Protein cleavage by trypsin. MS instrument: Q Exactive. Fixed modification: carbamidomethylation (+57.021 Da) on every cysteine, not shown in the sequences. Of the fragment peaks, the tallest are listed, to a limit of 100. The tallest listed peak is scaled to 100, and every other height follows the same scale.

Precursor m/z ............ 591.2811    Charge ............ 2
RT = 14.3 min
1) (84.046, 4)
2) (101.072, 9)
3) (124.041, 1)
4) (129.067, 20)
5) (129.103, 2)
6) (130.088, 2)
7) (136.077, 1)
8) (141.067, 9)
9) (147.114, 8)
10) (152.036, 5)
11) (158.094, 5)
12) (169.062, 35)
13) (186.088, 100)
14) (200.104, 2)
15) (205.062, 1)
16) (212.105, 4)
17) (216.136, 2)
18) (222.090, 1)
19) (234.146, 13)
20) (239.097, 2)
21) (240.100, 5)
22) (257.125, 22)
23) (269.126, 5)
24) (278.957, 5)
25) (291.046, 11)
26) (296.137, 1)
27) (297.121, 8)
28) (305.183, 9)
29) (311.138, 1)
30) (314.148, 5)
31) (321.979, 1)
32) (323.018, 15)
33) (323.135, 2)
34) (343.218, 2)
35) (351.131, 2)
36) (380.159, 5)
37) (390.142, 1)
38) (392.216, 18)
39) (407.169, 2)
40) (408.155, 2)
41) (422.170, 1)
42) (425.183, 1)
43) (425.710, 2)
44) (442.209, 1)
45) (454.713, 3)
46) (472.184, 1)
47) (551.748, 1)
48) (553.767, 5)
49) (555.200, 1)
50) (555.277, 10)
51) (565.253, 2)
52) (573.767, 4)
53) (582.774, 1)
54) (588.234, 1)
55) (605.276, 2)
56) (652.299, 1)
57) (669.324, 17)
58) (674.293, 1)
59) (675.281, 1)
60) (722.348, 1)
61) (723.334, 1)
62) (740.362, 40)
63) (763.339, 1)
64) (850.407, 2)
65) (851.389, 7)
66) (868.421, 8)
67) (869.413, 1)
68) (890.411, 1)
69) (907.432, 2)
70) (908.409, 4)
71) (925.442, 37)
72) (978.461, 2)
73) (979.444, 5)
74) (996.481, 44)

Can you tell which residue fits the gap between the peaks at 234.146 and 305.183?
Difference 71.037, in line with alanine (A) (residue mass 71.037).

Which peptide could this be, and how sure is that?
1. GQAGQANYSASK, probability 99%

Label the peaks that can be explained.
* 84.046 = Imm-Q-NH3
* 101.072 = Imm-Q
* 129.067 = int(AG)
* 129.103 = y(1)-H2O
* 130.088 = y(1)-NH3
* 136.077 = Imm-Y
* 147.114 = y(1)
* 158.094 = a(2)
* 169.062 = b(2)-NH3
* 186.088 = b(2)
* 200.104 = int(QA)
* 216.136 = y(2)-H2O
* 234.146 = y(2)
* 240.100 = b(3)-NH3
* 257.125 = b(3)
* 296.137 = b(4)-H2O
* 297.121 = b(4)-NH3
* 305.183 = y(3)
* 314.148 = b(4)
* 392.216 = y(4)
* 425.183 = b(5)-NH3
* 425.710 = y(8)-H2O 2+
* 442.209 = b(5)
* 454.713 = y(9)-NH3 2+
* 553.767 = y(11)-H2O 2+
* 555.277 = y(5)
* 582.774 = precursor-NH3 2+
* 652.299 = y(6)-NH3
* 669.324 = y(6)
* 722.348 = y(7)-H2O
* 723.334 = y(7)-NH3
* 740.362 = y(7)
* 850.407 = y(8)-H2O
* 851.389 = y(8)-NH3
* 868.421 = y(8)
* 907.432 = y(9)-H2O
* 908.409 = y(9)-NH3
* 925.442 = y(9)
* 978.461 = y(10)-H2O
* 996.481 = y(10)